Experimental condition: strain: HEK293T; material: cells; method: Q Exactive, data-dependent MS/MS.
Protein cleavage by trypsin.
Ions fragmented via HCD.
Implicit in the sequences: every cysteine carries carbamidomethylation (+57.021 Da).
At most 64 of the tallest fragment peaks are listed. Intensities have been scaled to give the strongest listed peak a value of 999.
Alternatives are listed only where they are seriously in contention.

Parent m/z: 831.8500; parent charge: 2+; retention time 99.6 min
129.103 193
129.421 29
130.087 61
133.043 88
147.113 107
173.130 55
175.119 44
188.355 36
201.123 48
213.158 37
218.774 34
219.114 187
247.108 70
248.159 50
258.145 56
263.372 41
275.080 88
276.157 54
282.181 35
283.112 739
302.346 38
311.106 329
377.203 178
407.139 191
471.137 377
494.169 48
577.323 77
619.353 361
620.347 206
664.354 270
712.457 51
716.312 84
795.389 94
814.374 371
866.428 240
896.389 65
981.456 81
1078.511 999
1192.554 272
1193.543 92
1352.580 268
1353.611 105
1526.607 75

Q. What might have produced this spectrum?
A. M[+15.9949]YCNPDAMSSLTEK
Posterior probability: 0.90

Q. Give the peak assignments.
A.
* 129.103 = y1-H2O
* 130.087 = y1-NH3
* 133.043 = imm(C(cam))
* 147.113 = y1
* 173.130 = int. SL-CO
* 201.123 = int. SL
* 247.108 = b2-CH4SO
* 258.145 = y2-H2O
* 275.080 = int. CN
* 276.157 = y2
* 283.112 = a2
* 311.106 = b2
* 377.203 = y3
* 407.139 = b3-CH4SO
* 471.137 = b3
* 577.323 = y5
* 664.354 = y6
* 795.389 = y7
* 866.428 = y8
* 981.456 = y9
* 1078.511 = y10
* 1192.554 = y11
* 1352.580 = y12

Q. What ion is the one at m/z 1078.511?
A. m/z 1078.511 is assigned as y10, that is, the last 10 residues (PDAMSSLTEK), charge 1+.